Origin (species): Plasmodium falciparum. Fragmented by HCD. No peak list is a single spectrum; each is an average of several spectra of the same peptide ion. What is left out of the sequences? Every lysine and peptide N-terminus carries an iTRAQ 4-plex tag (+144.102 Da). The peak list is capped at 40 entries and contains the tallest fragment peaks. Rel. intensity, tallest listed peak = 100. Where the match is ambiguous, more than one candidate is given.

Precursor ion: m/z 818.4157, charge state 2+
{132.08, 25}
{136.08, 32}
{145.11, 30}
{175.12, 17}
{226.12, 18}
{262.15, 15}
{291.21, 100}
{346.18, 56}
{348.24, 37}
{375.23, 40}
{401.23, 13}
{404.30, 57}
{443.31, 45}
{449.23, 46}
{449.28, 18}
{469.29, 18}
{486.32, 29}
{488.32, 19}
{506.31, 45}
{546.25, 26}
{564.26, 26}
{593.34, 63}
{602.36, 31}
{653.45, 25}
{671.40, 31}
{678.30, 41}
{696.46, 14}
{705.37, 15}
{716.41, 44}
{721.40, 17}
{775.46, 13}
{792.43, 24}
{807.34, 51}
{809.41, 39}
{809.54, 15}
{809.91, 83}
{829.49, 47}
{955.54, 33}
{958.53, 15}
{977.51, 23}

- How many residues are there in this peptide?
  Number of residues: 14.

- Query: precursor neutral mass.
  Result 1634.817 Da; calc: (m/z − 1.00728) × 2.

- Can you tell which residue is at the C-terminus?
  Residue: arginine (R).

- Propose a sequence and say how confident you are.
  SGGMSNELNNIISR
Confidence in the match: 99%
Could also be: nothing close

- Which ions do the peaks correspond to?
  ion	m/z
tag ion	145.11
y1	175.12
y2	262.15
b3	346.18
y3	375.23
y4	488.32
b5-H2O	546.25
b5	564.26
y5	602.36
b6	678.30
y6	716.41
b7	807.34
p-H2O^2+	809.41
p-NH3^2+	809.91
y7	829.49
y8	958.53

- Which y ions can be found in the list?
  y1, y2, y3, y4, y5, y6, y7 and y8.

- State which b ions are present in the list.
  b3, b5, b6 and b7.